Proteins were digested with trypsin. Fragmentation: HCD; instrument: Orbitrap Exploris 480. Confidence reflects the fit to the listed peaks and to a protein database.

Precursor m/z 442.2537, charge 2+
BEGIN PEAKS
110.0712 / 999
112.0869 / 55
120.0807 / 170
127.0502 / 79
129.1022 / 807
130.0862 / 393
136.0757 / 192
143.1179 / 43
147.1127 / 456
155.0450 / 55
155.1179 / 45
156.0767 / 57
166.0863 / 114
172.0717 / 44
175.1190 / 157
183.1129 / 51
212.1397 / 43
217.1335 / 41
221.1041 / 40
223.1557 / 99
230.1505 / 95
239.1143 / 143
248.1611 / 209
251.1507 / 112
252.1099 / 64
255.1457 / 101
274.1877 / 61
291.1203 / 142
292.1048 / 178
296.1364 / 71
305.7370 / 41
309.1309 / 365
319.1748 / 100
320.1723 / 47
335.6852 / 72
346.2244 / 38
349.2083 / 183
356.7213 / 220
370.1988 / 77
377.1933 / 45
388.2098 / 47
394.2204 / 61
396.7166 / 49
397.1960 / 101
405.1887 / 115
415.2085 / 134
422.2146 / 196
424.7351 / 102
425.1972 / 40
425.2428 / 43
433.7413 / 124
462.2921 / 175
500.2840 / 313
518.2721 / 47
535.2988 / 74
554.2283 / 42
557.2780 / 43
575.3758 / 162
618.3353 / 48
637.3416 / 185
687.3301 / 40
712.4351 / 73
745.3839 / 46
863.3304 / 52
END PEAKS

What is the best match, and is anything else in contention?
GNHIITTK (confident, 99%)

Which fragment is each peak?
immonium H 110.0712 | y1-H2O 129.1022 | y1-NH3 130.0862 | y1 147.1127 | b2-NH3 155.0450 | b2 172.0717 | HI-CO internal 223.1557 | y2-H2O 230.1505 | y2 248.1611 | HI internal 251.1507 | NH internal 252.1099 | b3-H2O 291.1203 | b3-NH3 292.1048 | b3 309.1309 | y3 349.2083 | y6 2+ 356.7213 | a4 394.2204 | b4-NH3 405.1887 | b4 422.2146 | p-NH3 2+ 433.7413 | y4 462.2921 | b5-NH3 518.2721 | b5 535.2988 | y5 575.3758 | b6-H2O 618.3353 | y6 712.4351

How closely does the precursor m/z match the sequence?
m/z calculated: 442.2534. Resulting error: +0.6 ppm.

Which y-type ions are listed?
y1, y2, y3, y4, y5 and y6.

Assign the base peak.
The peak at m/z 110.0712 is immonium H: the immonium ion of histidine.